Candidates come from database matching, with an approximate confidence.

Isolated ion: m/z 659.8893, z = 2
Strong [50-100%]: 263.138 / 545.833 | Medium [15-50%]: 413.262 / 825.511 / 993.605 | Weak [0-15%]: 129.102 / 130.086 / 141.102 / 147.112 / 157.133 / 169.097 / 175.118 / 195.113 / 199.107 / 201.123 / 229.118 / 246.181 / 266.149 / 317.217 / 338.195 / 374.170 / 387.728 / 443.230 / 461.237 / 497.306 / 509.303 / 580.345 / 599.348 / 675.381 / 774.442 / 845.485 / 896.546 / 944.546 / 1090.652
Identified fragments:
- y1-H2O, 129.102
- y1-NH3, 130.086
- int PA-CO, 141.102
- y1, 147.112
- int PA, 169.097
- int PP, 195.113
- a2, 201.123
- b2, 229.118
- y2, 246.181
- int PPA, 266.149
- y3, 317.217
- y8^2+, 413.262
- y10^2+, 497.306
- int PLQAV, 509.303
- y11^2+, 545.833
- int PLQAVA, 580.345
- y8, 825.511
- y9, 896.546
- y10, 993.605
- y11, 1090.652
Candidate: VEPPAPLQAVAVK [very high]
Mods: none; Chemical formula: C61H103N15O17; Monoisotopic mass: 1317.7656 Da; From protein: ethanolamine kinase (CHLRE_06g291600v5, A0A2K3DQF6); Position in protein: 62-74; Protein's organism: Chlamydomonas reinhardtii; Order taken from the database: V1-E2, P6-V10

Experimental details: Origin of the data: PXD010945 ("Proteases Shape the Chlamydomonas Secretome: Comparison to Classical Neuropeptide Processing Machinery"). Sample origin: Chlamydomonas reinhardtii. Sample details: material: soluble secretome of mating gametes; extract: SDS-PAGE gel slice, tryptic digest. The protein sample was treated with trypsin for digestion. Instrument | Orbitrap Fusion.